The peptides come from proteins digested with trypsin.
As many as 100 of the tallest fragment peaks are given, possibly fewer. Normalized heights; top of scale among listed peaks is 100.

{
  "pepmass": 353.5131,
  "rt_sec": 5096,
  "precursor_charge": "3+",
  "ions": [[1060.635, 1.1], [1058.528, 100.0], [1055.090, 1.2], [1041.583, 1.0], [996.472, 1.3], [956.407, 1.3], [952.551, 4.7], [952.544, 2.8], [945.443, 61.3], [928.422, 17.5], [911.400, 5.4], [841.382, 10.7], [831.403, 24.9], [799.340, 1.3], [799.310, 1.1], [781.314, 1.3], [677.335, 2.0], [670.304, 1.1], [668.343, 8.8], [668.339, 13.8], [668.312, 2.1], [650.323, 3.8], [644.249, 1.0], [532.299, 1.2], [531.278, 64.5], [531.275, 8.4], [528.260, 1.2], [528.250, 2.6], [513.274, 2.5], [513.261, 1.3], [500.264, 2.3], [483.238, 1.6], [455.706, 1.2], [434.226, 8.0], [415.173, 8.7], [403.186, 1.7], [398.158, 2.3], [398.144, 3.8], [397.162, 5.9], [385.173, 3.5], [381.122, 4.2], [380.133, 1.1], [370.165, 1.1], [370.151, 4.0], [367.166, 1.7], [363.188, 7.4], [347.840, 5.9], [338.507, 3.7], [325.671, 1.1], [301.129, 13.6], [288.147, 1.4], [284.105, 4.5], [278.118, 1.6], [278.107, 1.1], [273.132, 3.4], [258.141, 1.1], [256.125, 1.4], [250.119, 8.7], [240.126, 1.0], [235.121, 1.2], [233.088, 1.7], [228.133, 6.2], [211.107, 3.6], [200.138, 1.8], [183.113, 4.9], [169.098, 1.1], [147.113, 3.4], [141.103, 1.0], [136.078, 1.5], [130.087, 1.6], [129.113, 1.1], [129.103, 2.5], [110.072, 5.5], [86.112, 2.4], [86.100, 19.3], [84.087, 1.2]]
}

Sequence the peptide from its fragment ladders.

The precursor ion at m/z 353.5131 carries charge 3+, so its neutral mass is 1057.517 Da.

Beginning at water plus a proton (19.018), read the y ions from the C-terminus:
y1 147.113: +128.095 = K
y3 363.188: +216.075 = possibly D + T, or E + S (order not shown)
y4 434.226: +71.038 = A
y5 531.278: +97.052 = P
y6 668.339: +137.061 = H
y7 831.403: +163.064 = Y
y8 945.443: +114.040 = N
Spacing between the final y ion and MH+: 113.08 = L/I

b ions, from the N-terminus, starting at a proton (1.007):
b2 228.133: +227.126 = possibly A + R, or L/I + N, or Q + V (order not shown)
b4 528.260: +300.127 = possibly H + Y, or N + W (order not shown)

Sequence with mass gaps: LNYHPA(216.075 Da)K. L stands for leucine or isoleucine, which have the same mass.

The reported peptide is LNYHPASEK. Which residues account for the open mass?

SE weighs 216.075, for the gap of 216.075.
Whole peptide: calculated 1057.519 Da, measured 1057.517.

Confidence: 0.99
Annotated peaks: 110.072 -> immonium H; 129.103 -> y1-18; 130.087 -> y1-17; 136.078 -> immonium Y; 141.103 -> internal PA-28; 147.113 -> y1; 169.098 -> internal PA; 200.138 -> a2; 211.107 -> b2-17; 228.133 -> b2; 235.121 -> internal HP; 258.141 -> y2-18; 301.129 -> internal YH; 325.671 -> y6-18(2+); 347.840 -> precursor-17(3+); 363.188 -> y3; 385.173 -> internal PASE; 415.173 -> internal NYH; 434.226 -> y4; 500.264 -> a4; 513.261 -> y5-18; 528.260 -> b4; 531.278 -> y5; 650.323 -> y6-18; 668.339 -> y6; 831.403 -> y7; 928.422 -> y8-17; 945.443 -> y8; 1058.528 -> precursor